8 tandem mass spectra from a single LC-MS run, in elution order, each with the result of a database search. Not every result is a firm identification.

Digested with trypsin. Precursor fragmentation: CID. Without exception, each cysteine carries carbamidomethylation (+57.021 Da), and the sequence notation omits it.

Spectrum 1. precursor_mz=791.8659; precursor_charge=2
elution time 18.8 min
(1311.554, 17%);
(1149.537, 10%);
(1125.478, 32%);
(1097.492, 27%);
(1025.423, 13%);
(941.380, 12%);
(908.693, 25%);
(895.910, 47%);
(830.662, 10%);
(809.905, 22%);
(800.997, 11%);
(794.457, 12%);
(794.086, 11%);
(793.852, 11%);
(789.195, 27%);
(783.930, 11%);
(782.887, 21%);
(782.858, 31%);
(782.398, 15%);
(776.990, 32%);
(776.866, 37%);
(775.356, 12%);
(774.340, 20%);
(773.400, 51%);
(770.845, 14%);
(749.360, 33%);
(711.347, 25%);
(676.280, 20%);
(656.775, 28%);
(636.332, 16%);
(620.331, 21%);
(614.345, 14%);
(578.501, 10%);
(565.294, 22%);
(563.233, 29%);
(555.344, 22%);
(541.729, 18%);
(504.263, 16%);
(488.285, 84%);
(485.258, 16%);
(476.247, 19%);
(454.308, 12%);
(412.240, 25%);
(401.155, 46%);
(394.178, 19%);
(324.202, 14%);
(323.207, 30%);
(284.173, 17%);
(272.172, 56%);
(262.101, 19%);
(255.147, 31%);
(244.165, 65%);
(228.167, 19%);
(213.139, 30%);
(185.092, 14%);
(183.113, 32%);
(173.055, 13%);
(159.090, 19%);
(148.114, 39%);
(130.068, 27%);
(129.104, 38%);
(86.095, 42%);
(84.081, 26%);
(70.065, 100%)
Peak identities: none made
Top hit: no reliable match
Neutral mass: 1581.717 Da

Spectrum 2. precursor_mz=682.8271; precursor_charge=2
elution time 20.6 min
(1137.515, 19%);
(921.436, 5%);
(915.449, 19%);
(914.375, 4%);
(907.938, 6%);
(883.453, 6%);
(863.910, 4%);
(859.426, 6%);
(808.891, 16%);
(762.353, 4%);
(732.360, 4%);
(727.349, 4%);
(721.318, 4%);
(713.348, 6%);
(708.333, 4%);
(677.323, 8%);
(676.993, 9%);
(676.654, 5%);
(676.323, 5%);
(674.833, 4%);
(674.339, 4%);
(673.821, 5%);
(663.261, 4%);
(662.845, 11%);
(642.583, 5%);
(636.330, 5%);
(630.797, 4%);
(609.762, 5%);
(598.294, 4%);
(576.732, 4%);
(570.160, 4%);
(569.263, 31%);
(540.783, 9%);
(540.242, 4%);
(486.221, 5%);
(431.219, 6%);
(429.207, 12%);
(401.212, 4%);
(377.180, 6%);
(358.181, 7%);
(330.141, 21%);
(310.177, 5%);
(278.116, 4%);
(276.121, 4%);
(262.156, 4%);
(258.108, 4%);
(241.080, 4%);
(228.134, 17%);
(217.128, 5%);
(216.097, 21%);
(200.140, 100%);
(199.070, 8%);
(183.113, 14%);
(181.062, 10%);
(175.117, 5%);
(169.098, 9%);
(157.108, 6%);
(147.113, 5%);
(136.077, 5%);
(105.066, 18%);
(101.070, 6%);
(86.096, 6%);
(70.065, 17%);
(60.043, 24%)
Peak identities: none made
Top hit: no reliable match
Neutral mass: 1363.640 Da

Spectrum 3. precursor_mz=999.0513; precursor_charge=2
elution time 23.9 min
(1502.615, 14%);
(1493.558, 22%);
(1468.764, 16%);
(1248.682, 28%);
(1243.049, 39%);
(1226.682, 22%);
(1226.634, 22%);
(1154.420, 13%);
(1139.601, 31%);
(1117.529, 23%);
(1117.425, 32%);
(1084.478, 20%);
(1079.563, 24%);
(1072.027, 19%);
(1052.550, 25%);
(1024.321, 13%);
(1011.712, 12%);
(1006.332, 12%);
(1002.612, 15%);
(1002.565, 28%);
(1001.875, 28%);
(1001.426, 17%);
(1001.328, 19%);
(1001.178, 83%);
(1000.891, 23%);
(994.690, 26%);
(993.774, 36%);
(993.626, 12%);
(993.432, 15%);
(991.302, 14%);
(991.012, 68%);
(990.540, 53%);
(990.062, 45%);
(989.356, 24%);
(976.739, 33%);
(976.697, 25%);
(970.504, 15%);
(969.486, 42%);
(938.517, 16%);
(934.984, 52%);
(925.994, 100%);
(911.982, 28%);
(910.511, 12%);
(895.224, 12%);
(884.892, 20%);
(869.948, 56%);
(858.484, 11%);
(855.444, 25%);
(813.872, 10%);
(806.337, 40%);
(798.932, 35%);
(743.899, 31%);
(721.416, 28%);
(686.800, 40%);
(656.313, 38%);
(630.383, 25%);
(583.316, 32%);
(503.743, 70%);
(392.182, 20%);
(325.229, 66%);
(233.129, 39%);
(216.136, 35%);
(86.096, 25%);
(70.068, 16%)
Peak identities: y6+ 721.416 | y8+ +PE[+21.9819] 969.486 | y10+ +GL 1139.601 | y11+ +S 1226.634 | y13+ +EI 1468.764 | b8+ 858.484 | b17++ 925.994 | p-H2O++ 990.062 | p-NH3++ 990.540 | L/I immonium 86.096
Top hit: LSSKLEISGLPENAYLLK with a sodium ion in place of a proton (+21.982 Da) (unlocalised) (0.35) or anything else (0.65)
Neutral mass: 1996.088 Da

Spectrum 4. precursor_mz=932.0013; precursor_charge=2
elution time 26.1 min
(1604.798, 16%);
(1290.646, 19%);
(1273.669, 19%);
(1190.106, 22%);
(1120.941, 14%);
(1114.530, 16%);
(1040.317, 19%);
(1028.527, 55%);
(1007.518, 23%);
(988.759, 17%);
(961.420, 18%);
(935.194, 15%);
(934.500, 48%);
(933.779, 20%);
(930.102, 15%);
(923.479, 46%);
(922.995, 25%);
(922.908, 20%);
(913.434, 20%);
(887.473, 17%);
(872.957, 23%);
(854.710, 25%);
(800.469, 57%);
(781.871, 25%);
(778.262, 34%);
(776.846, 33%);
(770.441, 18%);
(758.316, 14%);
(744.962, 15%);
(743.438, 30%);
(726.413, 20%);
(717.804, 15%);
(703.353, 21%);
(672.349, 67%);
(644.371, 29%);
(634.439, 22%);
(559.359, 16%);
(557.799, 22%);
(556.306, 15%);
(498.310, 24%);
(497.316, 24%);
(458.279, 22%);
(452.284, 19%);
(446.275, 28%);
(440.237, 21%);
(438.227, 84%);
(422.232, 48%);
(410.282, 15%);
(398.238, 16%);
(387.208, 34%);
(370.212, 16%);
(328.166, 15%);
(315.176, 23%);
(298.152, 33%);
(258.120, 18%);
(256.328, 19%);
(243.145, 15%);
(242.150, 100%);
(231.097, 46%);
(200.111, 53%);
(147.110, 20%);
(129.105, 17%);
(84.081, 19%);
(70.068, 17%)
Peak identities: none made
Top hit: unidentified
Neutral mass: 1861.988 Da

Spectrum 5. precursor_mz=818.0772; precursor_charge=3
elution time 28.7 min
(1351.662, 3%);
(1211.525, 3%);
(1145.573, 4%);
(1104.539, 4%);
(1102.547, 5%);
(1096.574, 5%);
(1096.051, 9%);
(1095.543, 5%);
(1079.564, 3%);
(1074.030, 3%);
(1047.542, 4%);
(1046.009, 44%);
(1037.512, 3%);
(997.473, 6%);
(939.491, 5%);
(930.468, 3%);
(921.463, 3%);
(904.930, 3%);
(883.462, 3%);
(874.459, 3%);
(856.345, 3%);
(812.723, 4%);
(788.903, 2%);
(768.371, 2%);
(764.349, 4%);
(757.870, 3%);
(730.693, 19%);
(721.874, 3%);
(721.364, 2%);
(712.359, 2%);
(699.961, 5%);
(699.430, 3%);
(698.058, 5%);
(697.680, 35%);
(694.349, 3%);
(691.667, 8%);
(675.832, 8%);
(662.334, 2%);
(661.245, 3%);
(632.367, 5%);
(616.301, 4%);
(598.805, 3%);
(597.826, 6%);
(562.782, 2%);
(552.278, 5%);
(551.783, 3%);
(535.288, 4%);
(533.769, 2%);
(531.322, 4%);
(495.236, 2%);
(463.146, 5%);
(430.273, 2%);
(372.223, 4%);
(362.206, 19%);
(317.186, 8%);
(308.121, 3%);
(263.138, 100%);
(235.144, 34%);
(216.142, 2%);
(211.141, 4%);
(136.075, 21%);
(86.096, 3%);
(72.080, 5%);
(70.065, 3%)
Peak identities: none made
Top hit: unassigned
Neutral mass: 2451.210 Da

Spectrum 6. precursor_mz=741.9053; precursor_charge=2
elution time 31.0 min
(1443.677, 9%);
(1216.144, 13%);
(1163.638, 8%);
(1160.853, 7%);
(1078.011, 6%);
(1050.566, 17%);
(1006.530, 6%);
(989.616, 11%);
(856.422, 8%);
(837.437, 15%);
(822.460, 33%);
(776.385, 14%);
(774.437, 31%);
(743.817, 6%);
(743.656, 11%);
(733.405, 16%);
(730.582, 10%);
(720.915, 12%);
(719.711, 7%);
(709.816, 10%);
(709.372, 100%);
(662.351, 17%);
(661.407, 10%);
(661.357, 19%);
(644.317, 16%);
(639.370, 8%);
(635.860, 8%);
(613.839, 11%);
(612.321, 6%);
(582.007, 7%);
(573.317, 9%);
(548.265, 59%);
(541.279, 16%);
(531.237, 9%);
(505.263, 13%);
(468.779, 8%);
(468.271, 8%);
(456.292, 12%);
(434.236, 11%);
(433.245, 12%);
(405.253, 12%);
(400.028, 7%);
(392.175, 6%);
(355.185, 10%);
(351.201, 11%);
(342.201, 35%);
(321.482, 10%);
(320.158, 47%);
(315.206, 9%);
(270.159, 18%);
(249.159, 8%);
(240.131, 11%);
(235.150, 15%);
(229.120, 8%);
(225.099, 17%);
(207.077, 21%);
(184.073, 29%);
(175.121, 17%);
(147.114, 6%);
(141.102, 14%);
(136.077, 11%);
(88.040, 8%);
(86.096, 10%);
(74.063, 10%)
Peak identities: y1+ +R 175.121 | y5+ 541.279 | y6+ +A 612.321 | y7+ +P 709.372 | y7++ 355.185 | y8+ +L 822.460 | y9++ +L 468.271 | y10+ +D 1050.566 | y11+ +L 1163.638 | b1+ +[+43.0058]-Y 207.077 | b2+ +L 320.158 | b3+ +L 433.245 | b4+ +D 548.265 | b5+ +L 661.357 | b6+ +L 774.437 | y11-H2O++ 573.317 | a3+ 405.253 | p-NH3++ 733.405 | int. SH 225.099 | int. PAA 240.131 | int. LLD 342.201 | L/I immonium 86.096 | D immonium 88.040 | Y immonium 136.077
Top hit: [+43.0058]-YLLDLLPAAASHR (0.90)
Bond coverage: 9 of 12; Neutral mass: 1481.796 Da

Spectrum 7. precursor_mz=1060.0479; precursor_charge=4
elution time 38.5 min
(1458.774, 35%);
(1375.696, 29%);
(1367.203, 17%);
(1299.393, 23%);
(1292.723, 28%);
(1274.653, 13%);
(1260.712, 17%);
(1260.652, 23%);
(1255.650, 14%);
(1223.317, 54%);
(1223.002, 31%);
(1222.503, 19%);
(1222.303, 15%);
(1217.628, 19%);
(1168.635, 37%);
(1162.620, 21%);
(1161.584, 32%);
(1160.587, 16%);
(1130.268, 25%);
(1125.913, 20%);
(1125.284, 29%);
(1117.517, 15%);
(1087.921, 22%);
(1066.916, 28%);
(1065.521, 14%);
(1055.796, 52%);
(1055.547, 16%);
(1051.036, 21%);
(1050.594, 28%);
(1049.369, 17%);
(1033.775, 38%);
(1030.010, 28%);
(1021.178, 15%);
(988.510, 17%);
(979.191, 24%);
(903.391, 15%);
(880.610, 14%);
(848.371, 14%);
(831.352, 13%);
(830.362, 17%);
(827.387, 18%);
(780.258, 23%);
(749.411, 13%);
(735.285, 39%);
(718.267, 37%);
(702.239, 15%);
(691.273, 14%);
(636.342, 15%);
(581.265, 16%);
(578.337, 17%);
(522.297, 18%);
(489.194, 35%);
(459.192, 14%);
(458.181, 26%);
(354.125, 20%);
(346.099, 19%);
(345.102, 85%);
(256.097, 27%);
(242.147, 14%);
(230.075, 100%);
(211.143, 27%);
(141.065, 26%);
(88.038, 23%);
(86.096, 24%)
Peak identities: y5+ 581.265 | y11+ 1161.584 | y12+ +L 1274.653 | y25++ 1367.203 | y31+++ 1130.268 | y33+++ +YI 1222.303 | b2+ +ND 230.075 | b3+ +D 345.102 | b4+ +L 458.181 | b6+ +NY 735.285 | b7+ +I 848.371 | b6-NH3+ 718.267 | b7-H2O+ 830.362 | b7-NH3+ 831.352 | p-NH3++++ 1055.547 | L/I immonium 86.096 | D immonium 88.038 | p-NH3++++ iso1 1055.796
Top hit: NDDLNYIQTLLTVSLTLHLLQADEHTLPIAADLMTSSR picked at isotope +1 (0.70) or NDDLNYIQ[+0.9840]TLLTVSLTLHLLQADEHTLPIAADLMTSSR (0.10) or anything else (0.20)
Deamidation and a 13C precursor both add about 1 Da.
Neutral mass: 4236.162 Da (M+1 peak)

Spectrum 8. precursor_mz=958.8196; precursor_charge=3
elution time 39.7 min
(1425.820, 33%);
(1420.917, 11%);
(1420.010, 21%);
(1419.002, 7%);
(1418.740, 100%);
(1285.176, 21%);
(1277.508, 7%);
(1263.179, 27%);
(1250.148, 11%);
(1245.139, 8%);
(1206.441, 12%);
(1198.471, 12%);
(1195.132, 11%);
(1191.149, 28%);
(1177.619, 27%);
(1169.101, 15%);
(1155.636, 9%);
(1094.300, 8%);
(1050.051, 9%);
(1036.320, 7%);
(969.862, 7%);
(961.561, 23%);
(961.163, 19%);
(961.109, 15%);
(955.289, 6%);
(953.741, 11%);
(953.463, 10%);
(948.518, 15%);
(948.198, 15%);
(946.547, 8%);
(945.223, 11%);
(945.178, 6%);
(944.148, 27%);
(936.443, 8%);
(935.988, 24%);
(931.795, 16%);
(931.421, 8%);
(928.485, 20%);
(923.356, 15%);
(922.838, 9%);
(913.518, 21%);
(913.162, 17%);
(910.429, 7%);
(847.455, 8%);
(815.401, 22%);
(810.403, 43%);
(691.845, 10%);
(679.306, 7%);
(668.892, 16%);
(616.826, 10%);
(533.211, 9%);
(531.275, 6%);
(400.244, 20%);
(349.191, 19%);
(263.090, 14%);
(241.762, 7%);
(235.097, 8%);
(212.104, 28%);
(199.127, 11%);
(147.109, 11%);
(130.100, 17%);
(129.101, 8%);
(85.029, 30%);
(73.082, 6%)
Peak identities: y3+ +AMK 349.191 | y8+ 847.455 | y9+ +T 948.518 | y21++ 1155.636 | y22++ +A 1191.149 | b2+ +MM 263.090 | y1-H2O+ 129.101 | a2+ 235.097
Top hit: MMACAVIFETRPALALITTIANVAMK, carrying a potassium ion in place of a proton (+37.956 Da) at an undetermined site (0.40) or anything else (0.60)
Neutral mass: 2873.437 Da